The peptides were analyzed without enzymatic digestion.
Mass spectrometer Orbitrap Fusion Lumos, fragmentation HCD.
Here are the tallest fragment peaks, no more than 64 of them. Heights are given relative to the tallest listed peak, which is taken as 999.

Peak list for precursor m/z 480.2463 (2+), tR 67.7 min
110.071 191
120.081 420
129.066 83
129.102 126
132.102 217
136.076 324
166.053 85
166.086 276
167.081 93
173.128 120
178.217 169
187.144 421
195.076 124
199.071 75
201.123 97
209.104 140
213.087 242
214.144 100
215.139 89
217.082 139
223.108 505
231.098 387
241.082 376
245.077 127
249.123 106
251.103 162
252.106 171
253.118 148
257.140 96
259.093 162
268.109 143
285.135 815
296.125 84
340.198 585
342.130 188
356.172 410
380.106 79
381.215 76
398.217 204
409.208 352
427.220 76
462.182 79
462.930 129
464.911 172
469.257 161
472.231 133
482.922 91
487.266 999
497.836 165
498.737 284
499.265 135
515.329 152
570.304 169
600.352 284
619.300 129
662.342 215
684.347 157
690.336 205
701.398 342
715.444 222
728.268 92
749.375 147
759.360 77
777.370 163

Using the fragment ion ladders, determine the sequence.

Precursor record: m/z 480.2463 | charge 2+ | neutral mass 958.478 Da.

y ions, from the C-terminus, starting at water plus a proton (19.018):
y1 132.102: +113.084 = L/I
y3 340.198: +208.096 = a gap, perhaps A + H
y4 487.266: +147.068 = F
y5 600.352: +113.086 = L/I
y6 701.398: +101.046 = T
From the final y ion to the whole peptide (MH+): 258.09 = perhaps E + E

Combined: [258.09]TLF[208.096]L. These steps give only the mass of each gap. Each L may be isoleucine.

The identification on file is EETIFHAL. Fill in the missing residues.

EE weighs 258.085, for the gap of 258.09.
HA weighs 208.096, for the gap of 208.096.
Total: 958.476 Da calculated, 958.478 Da from the precursor.

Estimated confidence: almost certain
Assigned peaks:
imm(H): 110.071
imm(F): 120.081
y(1): 132.102
a(2): 231.098
b(2)-H2O: 241.082
b(2): 259.093
y(3): 340.198
b(3)-H2O: 342.130
int(FHA): 356.172
int(IFH): 398.217
y(4)-H2O: 469.257
y(4): 487.266
int(TIFH): 499.265
y(5): 600.352
y(6): 701.398